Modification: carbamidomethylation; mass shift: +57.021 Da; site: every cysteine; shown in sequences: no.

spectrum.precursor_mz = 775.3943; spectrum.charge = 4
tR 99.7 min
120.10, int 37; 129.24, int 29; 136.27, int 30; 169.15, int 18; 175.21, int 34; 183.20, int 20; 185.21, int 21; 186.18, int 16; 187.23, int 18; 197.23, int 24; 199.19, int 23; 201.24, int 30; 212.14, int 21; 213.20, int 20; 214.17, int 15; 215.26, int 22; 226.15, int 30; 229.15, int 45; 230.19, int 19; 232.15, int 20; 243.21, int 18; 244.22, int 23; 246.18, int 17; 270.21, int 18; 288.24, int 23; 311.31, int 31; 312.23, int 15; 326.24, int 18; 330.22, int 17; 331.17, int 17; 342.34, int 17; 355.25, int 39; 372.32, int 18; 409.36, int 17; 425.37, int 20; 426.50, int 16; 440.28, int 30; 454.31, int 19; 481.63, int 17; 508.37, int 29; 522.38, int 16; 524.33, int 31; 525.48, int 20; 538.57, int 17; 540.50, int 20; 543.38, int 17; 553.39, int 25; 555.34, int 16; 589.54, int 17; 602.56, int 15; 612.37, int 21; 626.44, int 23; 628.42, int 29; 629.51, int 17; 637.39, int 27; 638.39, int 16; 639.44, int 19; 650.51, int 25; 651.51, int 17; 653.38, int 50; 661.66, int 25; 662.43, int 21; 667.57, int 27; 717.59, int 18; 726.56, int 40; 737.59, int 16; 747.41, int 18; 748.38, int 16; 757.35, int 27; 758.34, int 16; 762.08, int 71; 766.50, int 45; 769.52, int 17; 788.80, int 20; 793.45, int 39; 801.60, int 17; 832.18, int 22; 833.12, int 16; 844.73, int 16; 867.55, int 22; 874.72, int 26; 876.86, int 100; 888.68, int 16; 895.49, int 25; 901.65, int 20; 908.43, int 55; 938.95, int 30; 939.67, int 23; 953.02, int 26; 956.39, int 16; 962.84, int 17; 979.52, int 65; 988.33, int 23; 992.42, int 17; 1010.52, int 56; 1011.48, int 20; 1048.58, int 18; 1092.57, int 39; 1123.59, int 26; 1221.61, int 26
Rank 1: LHKAHYVLM(ox)NVEAPQEVIDELETTFR
Probability correct: 0.99
Mods: oxidation on M9; Chemical formula: C138H216N36O43S; Precursor error: -2.0 ppm; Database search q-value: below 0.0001; Neutral mass: 3097.548 Da; Order not fixed by the main ion series: L1-V7, L8-M9, N10-E12, P14-Q15, E16-V17, T23-F25
Peak labels:
175.21  y1
524.33  y4
653.38  y5
766.50  y6
895.49  y7
1010.52  y8
1123.59  y9
425.37  b7^2
555.34  b9^2
726.56  b12^2
762.08  b13^2
874.72  b15^2
1092.57  b9-NH3
979.52  b17-H2O^2
938.95  b16^2 or y16^2
120.10  immonium F
1011.48  y8 13C

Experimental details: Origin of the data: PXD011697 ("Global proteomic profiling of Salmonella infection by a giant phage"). The sample originates from Salmonella phage SPN3US. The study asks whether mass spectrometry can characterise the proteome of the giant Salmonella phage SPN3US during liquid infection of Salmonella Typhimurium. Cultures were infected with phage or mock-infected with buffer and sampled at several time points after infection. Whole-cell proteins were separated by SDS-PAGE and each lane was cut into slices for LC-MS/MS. Experimental condition: material: cells; medium: M9CA medium with glucose. Proteolytic enzyme: trypsin. The instrument used was Orbitrap Fusion Lumos. Fragment tolerance: 0.5 m/z.